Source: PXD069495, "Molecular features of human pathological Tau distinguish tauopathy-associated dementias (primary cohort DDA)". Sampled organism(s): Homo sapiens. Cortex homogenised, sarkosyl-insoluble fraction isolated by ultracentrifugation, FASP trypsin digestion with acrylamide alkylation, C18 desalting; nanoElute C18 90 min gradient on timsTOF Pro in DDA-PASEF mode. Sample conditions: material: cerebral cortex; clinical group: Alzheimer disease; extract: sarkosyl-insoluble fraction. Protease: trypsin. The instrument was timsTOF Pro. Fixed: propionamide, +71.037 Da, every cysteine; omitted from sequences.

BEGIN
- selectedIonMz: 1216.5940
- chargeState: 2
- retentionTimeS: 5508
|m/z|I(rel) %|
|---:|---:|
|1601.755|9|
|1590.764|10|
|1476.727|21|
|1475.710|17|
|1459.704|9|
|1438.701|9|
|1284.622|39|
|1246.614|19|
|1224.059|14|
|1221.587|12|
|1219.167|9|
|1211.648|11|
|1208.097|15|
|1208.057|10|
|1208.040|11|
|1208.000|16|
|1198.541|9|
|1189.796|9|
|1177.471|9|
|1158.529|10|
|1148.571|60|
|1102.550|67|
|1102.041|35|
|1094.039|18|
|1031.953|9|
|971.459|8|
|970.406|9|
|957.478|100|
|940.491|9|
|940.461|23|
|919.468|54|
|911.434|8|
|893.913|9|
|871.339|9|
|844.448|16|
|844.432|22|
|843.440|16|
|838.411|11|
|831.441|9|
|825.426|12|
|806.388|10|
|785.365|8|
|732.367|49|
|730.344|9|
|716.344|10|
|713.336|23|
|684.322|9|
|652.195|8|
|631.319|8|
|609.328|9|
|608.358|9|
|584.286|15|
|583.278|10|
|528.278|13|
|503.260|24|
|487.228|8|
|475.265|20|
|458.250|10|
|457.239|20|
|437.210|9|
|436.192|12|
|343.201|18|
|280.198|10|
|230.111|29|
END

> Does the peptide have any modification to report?
No reportable modification.

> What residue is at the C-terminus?
It is asparagine (N).

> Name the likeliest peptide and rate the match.
QQPTQFINPETPGYVGFANLPN (confidence 0.99)

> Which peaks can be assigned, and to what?
b8 957.48
y11 1148.57
y7 732.37
b11 1284.62
y2 230.11
internal QFIN 503.26
b8-NH3 940.46
b6-NH3 713.34
y4 457.24
y3 343.20
y14 1475.71
b7 isotope 844.45
b7 843.44
precursor-NH3++ 1208.10
y5 528.28
b7-H2O 825.43
b5 583.28
b6 730.34
b13 1438.70
b14 1601.76
y8 831.44
b4-H2O 437.21

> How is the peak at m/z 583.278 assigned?
The peak at m/z 583.278 belongs to b5, i.e. the first 5 residues (QQPTQ), charge 1+.